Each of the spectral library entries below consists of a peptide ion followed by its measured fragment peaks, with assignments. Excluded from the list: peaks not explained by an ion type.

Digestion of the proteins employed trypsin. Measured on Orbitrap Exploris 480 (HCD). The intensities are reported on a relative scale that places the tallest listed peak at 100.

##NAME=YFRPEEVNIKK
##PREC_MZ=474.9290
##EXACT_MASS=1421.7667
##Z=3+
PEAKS
102.0548[6] [Imm-E]
120.0804[12] [Imm-F]
129.1020[49] [y1-H2O]
130.0862[9] [y1-NH3]
136.0754[100] [Imm-Y]
147.1126[22] [y1]
200.1388[5] [internal NI-CO]
228.1340[3] [internal NI]
242.1859[3] [internal IK]
275.2078[9] [y2]
283.1435[12] [a2]
304.1753[3] [internal FR]
388.2933[4] [y3]
411.6923[4] [b6++]
467.2397[4] [b3]
469.2556[3] [p-NH3+++]
502.3374[10] [y4]
556.8238[18] [y9++]
601.4005[6] [y5]
621.3508[5] [y10-H2O++]
621.8477[8] [y10-NH3++]
630.3573[49] [y10++]
693.3359[5] [b5]
794.3870[3] [a6]
822.3752[17] [b6]
921.4564[3] [b7]
956.5450[3] [y8]
1035.4930[5] [b8]
END
Estimated confidence: 99%

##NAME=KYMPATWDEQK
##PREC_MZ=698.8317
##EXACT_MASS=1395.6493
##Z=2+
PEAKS
101.0703[4] [Imm-Q]
101.1071[13] [a1]
104.0526[4] [Imm-M]
129.1020[100] [y1-H2O]
130.0862[7] [y1-NH3]
136.0756[8] [Imm-Y]
147.1127[14] [y1]
252.1320[4] [internal PAT-H2O]
257.1607[4] [y2-H2O]
258.1427[8] [y2-NH3]
270.1426[4] [internal PAT]
274.1542[7] [b2-H2O]
275.1373[8] [b2-NH3]
275.1705[7] [y2]
292.1653[12] [b2]
386.2039[7] [y3-H2O]
395.2107[8] [a3]
404.2136[7] [y3]
405.1950[21] [b3-H2O]
423.2053[29] [b3]
487.7325[6] [y8++]
519.2418[9] [y4]
553.2454[8] [y9++]
571.2469[7] [internal PATWD]
689.8359[8] [p-H2O++]
690.3265[14] [p-NH3++]
705.3148[9] [y5]
806.3687[12] [y6]
877.3995[8] [y7]
956.4374[5] [y8-H2O]
957.4390[6] [y8-NH3]
974.4562[100] [y8]
993.4530[6] [b8]
1105.4958[38] [y9]
1122.4861[6] [b9]
1250.5680[5] [b10]
1251.5464[4] [y10-NH3]
1268.5648[19] [y10]
END
Estimated confidence: 99%

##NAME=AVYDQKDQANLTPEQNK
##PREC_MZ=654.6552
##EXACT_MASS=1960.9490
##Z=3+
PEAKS
101.0708[11] [Imm-Q]
129.1021[20] [y1-H2O]
136.0755[39] [Imm-Y]
143.1176[96] [a2]
147.1126[8] [y1]
171.1125[41] [b2]
261.1560[8] [y2]
308.1586[19] [y5++]
355.1609[8] [internal PEQ]
372.1859[8] [y3-NH3]
389.2112[7] [y3]
598.2900[9] [y5-NH3]
615.3082[100] [y5]
716.3553[39] [y6]
748.8735[10] [y13-NH3++]
757.3754[8] [y13++]
814.8923[11] [y14++]
829.4421[11] [y7]
887.9170[14] [y15-NH3++]
896.4279[34] [y15++]
931.4179[12] [b8-NH3]
943.4761[10] [y8]
1133.5118[9] [b10]
END
Estimated confidence: 99%

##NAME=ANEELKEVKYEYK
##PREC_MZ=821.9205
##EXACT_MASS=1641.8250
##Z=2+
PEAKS
129.1020[51] [y1-H2O]
130.0859[13] [y1-NH3]
136.0752[13] [Imm-Y]
147.1124[36] [y1]
169.0605[10] [b2-NH3]
186.0868[47] [b2]
242.1849[7] [internal LK]
244.0928[7] [internal NE]
259.0915[12] [internal EE]
292.1641[9] [y2-H2O]
293.1132[10] [internal YE]
298.1024[11] [b3-NH3]
310.1752[100] [y2]
315.1290[32] [b3]
373.1348[8] [internal NEE]
421.2071[19] [y3-H2O]
427.1449[16] [b4-NH3]
439.2180[21] [y3]
444.1710[45] [b4]
529.2605[10] [a5]
540.2279[8] [b5-NH3]
557.2545[21] [b5]
584.2715[13] [y4-H2O]
600.3362[13] [y9++]
602.2795[37] [y4]
655.8517[7] [y10-H2O++]
664.8573[17] [y10++]
667.3349[13] [b11++]
685.3458[6] [b6]
720.3740[14] [y11-H2O++]
729.3773[28] [y11++]
730.3755[34] [y5]
748.8668[16] [b12++]
786.4003[24] [y12++]
796.3801[7] [b7-H2O]
812.9123[62] [p-H2O++]
813.4088[73] [p-NH3++]
814.3965[36] [b7]
829.4442[26] [y6]
913.4614[41] [b8]
940.4742[18] [y7-H2O]
958.4861[62] [y7]
1041.5620[12] [b9]
1086.5803[69] [y8]
1186.6062[8] [b10-H2O]
1199.6669[41] [y9]
1204.6158[17] [b10]
1328.7013[18] [y10]
1333.6604[51] [b11]
1457.7498[10] [y11]
1496.7290[12] [b12]
END
Estimated confidence: 99%

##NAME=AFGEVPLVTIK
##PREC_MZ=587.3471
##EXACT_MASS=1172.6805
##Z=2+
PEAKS
102.0548[4] [Imm-E]
120.0806[84] [Imm-F]
129.1021[9] [y1-H2O]
130.0858[3] [y1-NH3]
147.1125[12] [y1]
183.1490[7] [internal PL-CO]
187.0711[12] [internal GE]
191.1176[100] [a2]
201.1234[3] [internal VT]
205.0988[5] [internal FG]
211.1439[8] [internal PL]
219.1125[32] [b2]
229.1185[4] [internal EV]
260.1953[4] [y2]
276.1337[13] [b3]
286.1389[9] [internal GEV]
310.2122[7] [internal VPL]
326.1721[3] [internal EVP]
334.1399[9] [internal FGE]
361.2441[15] [y3]
377.1822[6] [a4]
405.1718[12] [b4]
411.2598[8] [internal PLVT]
433.2090[3] [internal FGEV]
460.3119[7] [y4]
670.4493[81] [y6]
769.5182[20] [y7]
898.5623[6] [y8]
955.5816[64] [y9]
END
Estimated confidence: 99%